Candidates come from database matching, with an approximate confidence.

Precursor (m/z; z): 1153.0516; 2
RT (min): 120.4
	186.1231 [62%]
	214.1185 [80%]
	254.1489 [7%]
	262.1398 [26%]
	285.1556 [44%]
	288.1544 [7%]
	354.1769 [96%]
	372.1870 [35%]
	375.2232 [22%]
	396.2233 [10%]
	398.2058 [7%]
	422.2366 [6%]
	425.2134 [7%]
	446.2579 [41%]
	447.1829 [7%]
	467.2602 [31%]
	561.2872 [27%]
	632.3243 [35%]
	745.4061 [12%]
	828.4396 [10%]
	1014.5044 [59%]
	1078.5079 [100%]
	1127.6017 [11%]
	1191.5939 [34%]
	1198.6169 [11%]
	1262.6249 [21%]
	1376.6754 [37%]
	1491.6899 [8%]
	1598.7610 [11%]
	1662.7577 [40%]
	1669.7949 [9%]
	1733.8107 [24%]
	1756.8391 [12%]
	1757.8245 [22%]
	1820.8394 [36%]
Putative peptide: NVASISAGNDNAIGEM[Oxidation]IADALDK
Probability: 0.99
Bonds covered: 17 of 22; Precursor neutral mass: 2304.089 Da; Order not fixed by the main ion series: N1-V2, G8-N9, G14-M16, D22-K23
Ion assignments: {"186.1231": "a2", "214.1185": "b2", "262.1398": "y2", "285.1556": "b3", "288.1544": "internal SIS", "354.1769": "b4-H2O", "372.1870": "b4", "375.2232": "y3", "446.2579": "y4", "467.2602": "b5-H2O", "561.2872": "y5", "632.3243": "y6", "745.4061": "y7", "828.4396": "y8-CH4SO", "1014.5044": "y10-CH4SO", "1078.5079": "y10", "1191.5939": "y11", "1262.6249": "y12", "1376.6754": "y13", "1491.6899": "y14", "1598.7610": "y16-CH4SO", "1662.7577": "y16", "1669.7949": "y17-CH4SO", "1733.8107": "y17", "1756.8391": "y18-CH4SO", "1820.8394": "y18"}

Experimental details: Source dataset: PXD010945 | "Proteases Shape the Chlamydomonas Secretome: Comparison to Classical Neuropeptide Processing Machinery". The sample originates from Chlamydomonas reinhardtii. Protease used: trypsin. Instrument = Orbitrap Fusion.